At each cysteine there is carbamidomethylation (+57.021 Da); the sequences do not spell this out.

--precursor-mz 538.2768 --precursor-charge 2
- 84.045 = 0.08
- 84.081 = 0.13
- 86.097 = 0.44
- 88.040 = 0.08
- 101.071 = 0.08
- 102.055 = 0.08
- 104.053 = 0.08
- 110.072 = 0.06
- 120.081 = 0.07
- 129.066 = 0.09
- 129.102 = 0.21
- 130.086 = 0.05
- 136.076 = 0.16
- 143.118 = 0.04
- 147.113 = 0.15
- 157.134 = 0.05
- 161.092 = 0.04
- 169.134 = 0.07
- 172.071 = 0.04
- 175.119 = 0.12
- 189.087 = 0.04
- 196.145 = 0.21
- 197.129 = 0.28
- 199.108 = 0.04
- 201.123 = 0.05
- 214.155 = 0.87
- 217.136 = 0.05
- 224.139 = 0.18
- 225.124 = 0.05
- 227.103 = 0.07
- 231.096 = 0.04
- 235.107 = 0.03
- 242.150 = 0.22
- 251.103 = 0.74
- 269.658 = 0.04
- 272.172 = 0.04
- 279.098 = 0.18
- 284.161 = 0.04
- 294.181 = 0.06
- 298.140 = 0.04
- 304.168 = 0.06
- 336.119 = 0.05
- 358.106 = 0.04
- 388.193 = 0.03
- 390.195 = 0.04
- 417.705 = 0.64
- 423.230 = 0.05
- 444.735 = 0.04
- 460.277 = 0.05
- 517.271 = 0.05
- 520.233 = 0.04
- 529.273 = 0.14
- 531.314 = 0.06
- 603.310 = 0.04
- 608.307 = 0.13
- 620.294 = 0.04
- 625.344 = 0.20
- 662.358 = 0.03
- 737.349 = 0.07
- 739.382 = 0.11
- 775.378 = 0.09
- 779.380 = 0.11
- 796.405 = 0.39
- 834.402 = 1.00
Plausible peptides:
  QIPQ(+0.98)ATASMK (confidence 0.90)
Mods: deamidation on Q4
Monoisotopic mass: 1074.5379 Da
Share of listed intensity explained: 52%
Backbone bonds with an ion: 4 of 9
Precursor neutral mass: 1074.539 Da
Marked peaks:
ion	m/z
y1	147.113
y6	608.307
y7	737.349
y8	834.402
y8++	417.705
b2	242.150
y1-H2O	129.102
y1-NH3	130.086
b2-H2O	224.139
b2-NH3	225.124
a1	101.071
a2	214.155
parent-H2O++	529.273
internal PQ(+0.98)-CO	199.108
internal PQ(+0.98)	227.103
internal PQ(+0.98)A	298.140
Imm-Q-NH3	84.045
Imm-K-NH3	84.081
Imm-L/I	86.097
Imm-M	104.053

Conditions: Sampled organism(s): Homo sapiens. The sample: material: glioblastoma cell line cells. Which fragmentation method? HCD.